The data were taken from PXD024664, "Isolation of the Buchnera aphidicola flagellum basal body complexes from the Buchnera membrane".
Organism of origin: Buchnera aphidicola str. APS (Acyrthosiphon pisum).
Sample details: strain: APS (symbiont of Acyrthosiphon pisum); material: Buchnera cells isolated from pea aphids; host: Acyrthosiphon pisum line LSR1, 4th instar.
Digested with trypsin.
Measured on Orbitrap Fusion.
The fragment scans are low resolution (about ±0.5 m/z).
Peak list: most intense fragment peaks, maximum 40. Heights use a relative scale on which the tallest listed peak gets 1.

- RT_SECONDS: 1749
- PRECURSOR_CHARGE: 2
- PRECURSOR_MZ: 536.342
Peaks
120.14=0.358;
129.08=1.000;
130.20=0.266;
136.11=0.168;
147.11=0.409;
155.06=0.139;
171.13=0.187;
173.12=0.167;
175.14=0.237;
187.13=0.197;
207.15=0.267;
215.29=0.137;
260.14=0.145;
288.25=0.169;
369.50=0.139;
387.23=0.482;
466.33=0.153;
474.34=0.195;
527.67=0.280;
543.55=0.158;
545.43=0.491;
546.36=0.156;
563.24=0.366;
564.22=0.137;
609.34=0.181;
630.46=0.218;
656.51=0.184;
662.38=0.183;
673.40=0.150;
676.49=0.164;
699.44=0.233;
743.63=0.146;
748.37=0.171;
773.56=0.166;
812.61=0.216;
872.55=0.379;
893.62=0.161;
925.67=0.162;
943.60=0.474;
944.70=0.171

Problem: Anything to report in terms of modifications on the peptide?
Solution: No modification to report.

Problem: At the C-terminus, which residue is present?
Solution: Lysine [K].

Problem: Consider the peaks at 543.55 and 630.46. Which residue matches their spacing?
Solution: Delta = 86.91; match: serine (S) (residue mass 87.03).

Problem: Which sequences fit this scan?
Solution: KAELSLGLLK (99%)

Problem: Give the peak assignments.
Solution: {"147.11": "y1", "260.14": "y2", "543.55": "y5", "630.46": "y6", "743.63": "y7", "872.55": "y8", "943.60": "y9", "699.44": "b7", "812.61": "b8", "925.67": "b9", "129.08": "y1-H2O", "944.70": "y9 isotope"}